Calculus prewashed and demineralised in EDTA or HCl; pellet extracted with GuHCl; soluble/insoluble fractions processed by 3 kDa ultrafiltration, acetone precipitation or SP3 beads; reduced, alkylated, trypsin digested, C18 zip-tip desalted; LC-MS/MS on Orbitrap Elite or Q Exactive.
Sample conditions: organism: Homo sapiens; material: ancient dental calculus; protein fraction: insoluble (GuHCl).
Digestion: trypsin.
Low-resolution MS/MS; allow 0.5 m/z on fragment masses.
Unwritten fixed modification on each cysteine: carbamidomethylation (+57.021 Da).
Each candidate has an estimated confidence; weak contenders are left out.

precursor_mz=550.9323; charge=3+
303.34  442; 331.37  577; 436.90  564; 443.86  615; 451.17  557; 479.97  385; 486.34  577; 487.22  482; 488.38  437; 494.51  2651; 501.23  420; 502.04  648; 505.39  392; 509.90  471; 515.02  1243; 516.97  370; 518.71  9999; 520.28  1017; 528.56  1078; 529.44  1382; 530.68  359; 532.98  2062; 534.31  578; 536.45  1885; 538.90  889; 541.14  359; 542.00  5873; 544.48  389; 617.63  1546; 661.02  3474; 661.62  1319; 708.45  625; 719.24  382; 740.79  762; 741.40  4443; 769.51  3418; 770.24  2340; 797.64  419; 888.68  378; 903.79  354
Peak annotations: y6 741.40; y7^2 436.90; y8^2 486.34; y10^2 617.63; y12^3 494.51; y13^2 769.51; y4-H2O 529.44; a3 303.34; y11^2 or b12^2 661.02
Candidate peptides:
1) LGCSYVVMGHSERR [confident, 99%]
Molecular formula: C68H111N23O21S2; Calculated monoisotopic mass: 1649.7766 Da; Mass error: -0.9 ppm; Backbone bonds with an ion: 6 of 13; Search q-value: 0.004; Observed mass: 1649.775 Da; Order not shown by the fragments: C3-S4, Y5-V6, G9-R14